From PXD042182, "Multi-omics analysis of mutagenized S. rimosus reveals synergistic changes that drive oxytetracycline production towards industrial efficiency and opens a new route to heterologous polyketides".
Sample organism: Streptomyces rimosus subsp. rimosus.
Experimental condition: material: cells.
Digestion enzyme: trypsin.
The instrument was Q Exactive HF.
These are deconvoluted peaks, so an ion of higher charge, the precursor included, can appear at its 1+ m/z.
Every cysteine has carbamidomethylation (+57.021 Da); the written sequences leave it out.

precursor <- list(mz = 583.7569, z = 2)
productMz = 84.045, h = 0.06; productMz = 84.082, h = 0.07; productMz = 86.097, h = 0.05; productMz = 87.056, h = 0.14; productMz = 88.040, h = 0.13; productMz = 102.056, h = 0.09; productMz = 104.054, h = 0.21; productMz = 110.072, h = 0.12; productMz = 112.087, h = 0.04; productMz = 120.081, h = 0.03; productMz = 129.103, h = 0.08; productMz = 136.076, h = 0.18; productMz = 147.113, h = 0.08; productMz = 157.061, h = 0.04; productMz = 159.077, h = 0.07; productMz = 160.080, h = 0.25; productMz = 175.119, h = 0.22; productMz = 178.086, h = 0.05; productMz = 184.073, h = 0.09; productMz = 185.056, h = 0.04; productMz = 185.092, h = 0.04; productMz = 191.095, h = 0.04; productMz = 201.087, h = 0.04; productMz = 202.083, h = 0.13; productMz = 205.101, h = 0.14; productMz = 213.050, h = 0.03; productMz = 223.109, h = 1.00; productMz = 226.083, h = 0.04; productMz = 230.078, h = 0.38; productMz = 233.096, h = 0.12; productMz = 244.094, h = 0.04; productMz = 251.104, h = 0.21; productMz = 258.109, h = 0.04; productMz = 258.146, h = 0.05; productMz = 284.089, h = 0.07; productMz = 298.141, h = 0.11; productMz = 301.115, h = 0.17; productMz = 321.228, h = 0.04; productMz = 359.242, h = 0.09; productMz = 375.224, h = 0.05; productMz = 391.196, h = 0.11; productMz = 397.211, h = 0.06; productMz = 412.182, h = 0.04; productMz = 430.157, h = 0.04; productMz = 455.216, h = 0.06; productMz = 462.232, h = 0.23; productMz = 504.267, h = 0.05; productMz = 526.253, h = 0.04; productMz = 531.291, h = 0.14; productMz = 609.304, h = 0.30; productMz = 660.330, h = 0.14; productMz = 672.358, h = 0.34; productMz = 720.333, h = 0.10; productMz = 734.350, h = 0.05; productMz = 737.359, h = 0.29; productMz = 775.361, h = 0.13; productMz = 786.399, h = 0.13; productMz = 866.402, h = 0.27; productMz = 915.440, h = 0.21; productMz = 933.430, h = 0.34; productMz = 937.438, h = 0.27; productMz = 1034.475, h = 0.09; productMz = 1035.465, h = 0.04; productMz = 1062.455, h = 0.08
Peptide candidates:
  NDAEQFASER - very strong, 99%
PTMs: none
Formula: C47H71N15O20
Precursor mass error: -0.6 ppm
Explained intensity: 37%
Source protein: Chromosome partition protein Smc (smc2, A0ABY3YY89)
Location: 113-122
Organism: Streptomyces rimosus
Order not shown by the fragments: N1-D2, S8-E9
Assignments: 175.12 -> y1+, 391.20 -> y3+, 462.23 -> y4+, 609.30 -> y5+, 737.36 -> y6+, 866.40 -> y7+, 937.44 -> y8+, 230.08 -> b2+, 301.12 -> b3+, 430.16 -> b4+, 720.33 -> y6-NH3+, 213.05 -> b2-NH3+, 284.09 -> b3-NH3+, 87.06 -> a1+, 202.08 -> a2+, 84.05 -> Imm-E-H2O, 88.04 -> Imm-D, 102.06 -> Imm-E, 112.09 -> Imm-R-NH3, 120.08 -> Imm-F